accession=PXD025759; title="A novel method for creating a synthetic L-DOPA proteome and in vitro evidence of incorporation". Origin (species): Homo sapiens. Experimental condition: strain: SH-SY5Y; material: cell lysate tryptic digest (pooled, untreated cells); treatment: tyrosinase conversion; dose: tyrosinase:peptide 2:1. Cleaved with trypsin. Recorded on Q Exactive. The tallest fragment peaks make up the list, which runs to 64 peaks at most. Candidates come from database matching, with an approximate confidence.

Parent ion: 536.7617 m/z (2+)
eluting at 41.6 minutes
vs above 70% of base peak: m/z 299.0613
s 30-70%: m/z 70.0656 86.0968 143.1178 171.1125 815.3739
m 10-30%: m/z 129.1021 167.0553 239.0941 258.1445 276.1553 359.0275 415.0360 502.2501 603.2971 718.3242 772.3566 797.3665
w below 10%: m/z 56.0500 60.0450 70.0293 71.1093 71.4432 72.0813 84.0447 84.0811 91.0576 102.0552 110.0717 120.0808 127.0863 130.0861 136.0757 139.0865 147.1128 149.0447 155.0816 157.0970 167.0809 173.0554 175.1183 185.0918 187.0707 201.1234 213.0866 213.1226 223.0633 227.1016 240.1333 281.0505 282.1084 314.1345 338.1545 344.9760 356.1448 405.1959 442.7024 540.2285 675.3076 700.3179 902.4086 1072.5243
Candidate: GLSPDTPEEK, secure
Precursor error: +0.4 ppm
Bond coverage: 8 of 9
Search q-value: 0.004
From protein: Heterogeneous nuclear ribonucleoprotein D0 (HNRNPD, Q14103)
Position in protein: 188-197
Protein's organism: Homo sapiens
Measured neutral mass: 1071.509 Da
Residues the ladder does not order: G1-L2
Identified fragments: 147.11 (y1) | 276.16 (y2) | 405.20 (y3) | 502.25 (y4) | 603.30 (y5) | 718.32 (y6) | 815.37 (y7) | 902.41 (y8) | 171.11 (b2) | 258.14 (b3) | 797.37 (b8) | 129.10 (y1-H2O) | 130.09 (y1-NH3) | 700.32 (y6-H2O) | 442.70 (y8-H2O^2+) | 240.13 (b3-H2O) | 143.12 (a2) | 157.10 (int(SP-CO)) | 167.08 (int(SP-H2O)) | 185.09 (int(SP)) | 201.12 (int(LS)) | 213.09 (int(PD)) | 227.10 (int(PE)) | 314.13 (int(PDT)) | 356.14 (int(PEE)) | 540.23 (int(PDTPE)) | 60.05 (S immonium) | 70.07 (P immonium) | 84.04 (E-H2O immonium) | 84.08 (K-NH3 immonium) | 86.10 (L/I immonium) | 102.06 (E immonium)